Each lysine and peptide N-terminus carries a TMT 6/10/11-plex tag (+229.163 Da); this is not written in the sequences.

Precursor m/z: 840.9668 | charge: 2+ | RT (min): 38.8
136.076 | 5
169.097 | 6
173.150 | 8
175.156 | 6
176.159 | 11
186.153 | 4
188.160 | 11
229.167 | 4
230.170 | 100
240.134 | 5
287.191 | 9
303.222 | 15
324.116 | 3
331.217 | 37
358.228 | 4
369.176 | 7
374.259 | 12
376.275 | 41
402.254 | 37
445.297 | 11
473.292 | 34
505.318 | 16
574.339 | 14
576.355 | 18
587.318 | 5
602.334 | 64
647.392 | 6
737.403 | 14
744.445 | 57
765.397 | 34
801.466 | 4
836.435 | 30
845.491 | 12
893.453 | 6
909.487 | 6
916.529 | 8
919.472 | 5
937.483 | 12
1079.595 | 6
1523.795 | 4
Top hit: TAAEYATPAAEK
Certainty: 99%
Formula: C69[13C]8H123N15[15N]2O24 | Calculated mass: 1679.9136 Da | Matched intensity: 89% | Neutral mass: 1679.919 Da | Order taken from the database: none
Fragment assignments: 136.076 immonium Y; 169.097 int(PA); 230.170 intact tag; 240.134 int(PAA); 303.222 a1; 331.217 b1; 369.176 int(PAAE); 374.259 a2; 376.275 y1; 402.254 b2; 445.297 a3; 473.292 b3; 505.318 y2; 574.339 a4; 576.355 y3; 602.334 b4; 647.392 y4; 737.403 a5; 744.445 y5; 765.397 b5; 836.435 b6; 845.491 y6; 909.487 a7; 916.529 y7; 919.472 b7-H2O; 937.483 b7; 1079.595 y8

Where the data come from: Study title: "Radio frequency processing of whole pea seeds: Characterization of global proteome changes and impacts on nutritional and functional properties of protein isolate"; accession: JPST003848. This sample is of Lathyrus oleraceus subsp. oleraceus origin. Sample conditions: material: seed protein isolate. Protein cleavage by trypsin. Precursors were fragmented using HCD; instrument: Q Exactive.